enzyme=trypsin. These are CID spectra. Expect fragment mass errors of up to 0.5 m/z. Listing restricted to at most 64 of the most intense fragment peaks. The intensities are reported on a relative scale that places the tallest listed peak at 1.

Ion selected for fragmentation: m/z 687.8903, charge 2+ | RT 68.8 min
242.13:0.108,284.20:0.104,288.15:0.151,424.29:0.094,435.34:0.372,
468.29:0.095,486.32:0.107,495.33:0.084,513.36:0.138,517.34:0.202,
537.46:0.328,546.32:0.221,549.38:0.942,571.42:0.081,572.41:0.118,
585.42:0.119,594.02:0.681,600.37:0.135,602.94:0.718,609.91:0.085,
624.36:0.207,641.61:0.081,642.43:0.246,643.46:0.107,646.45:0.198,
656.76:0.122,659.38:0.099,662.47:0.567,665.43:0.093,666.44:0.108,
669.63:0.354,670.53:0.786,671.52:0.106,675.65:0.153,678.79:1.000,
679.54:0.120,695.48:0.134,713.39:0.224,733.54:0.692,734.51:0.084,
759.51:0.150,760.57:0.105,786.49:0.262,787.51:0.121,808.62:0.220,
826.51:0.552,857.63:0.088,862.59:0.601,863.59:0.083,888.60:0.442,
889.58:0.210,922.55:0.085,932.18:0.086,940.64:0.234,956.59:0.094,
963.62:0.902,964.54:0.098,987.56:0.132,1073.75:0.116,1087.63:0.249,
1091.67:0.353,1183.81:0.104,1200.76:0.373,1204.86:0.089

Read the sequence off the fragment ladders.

Since the precursor at m/z 687.8903 has charge 2+, its neutral mass is 1373.766 Da.

The y-ion series, read from the C-terminus, with a start of 19.018 (water plus a proton):
y2 288.15: +269.13 = possibly L/I + R
y3 435.34: +147.19 = F
y4 549.38: +114.04 = N
y5 662.47: +113.09 = L/I
y6 733.54: +71.07 = A
y7 862.59: +129.05 = E
y8 963.62: +101.03 = T
y9 1091.67: +128.05 = K/Q
y10 1204.86: +113.19 = L/I
Delta mass, final y ion to intact peptide (MH+): 169.91 = possibly A + V, or G + L/I

b ladder from the N-terminus, baseline proton = 1.007:
b ion 284.20: +283.19 = possibly P + W
b ion 513.36: +229.16 = possibly D + N, or K/Q + T
b ion 642.43: +129.07 = E
b ion 713.39: +70.96 = A
b ion 826.51: +113.12 = L/I
b ion 940.64: +114.13 = N
b ion 1087.63: +146.99 = F
b ion 1200.76: +113.13 = L/I
What is left from the last b ion to MH+ less water: 156.00 = R

Partial sequence: <169.91>L(K/Q)TEALNFLR. Mass does not tell L from I, so L stands for either.

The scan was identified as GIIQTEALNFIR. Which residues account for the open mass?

169.91: GI, 170.106 by calculation
Calculated mass 1373.767 Da; observed 1373.766 Da.

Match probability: 99%
Peak identities:
| m/z | ion |
|---|---|
| 284.20 | b3 |
| 288.15 | y2 |
| 435.34 | y3 |
| 495.33 | b5-18 |
| 513.36 | b5 |
| 546.32 | y9^2 |
| 549.38 | y4 |
| 602.94 | y10^2 |
| 624.36 | b6-18 |
| 642.43 | b6 |
| 643.46 | b6 isotope |
| 662.47 | y5 |
| 678.79 | precursor-18^2 |
| 695.48 | b7-18 |
| 713.39 | b7 |
| 733.54 | y6 |
| 734.51 | y6 isotope |
| 808.62 | b8-18 |
| 826.51 | b8 |
| 862.59 | y7 |
| 863.59 | y7 isotope |
| 922.55 | b9-18 |
| 940.64 | b9 |
| 963.62 | y8 |
| 964.54 | y8 isotope |
| 1087.63 | b10 |
| 1091.67 | y9 |
| 1183.81 | b11-17 |
| 1200.76 | b11 |
| 1204.86 | y10 |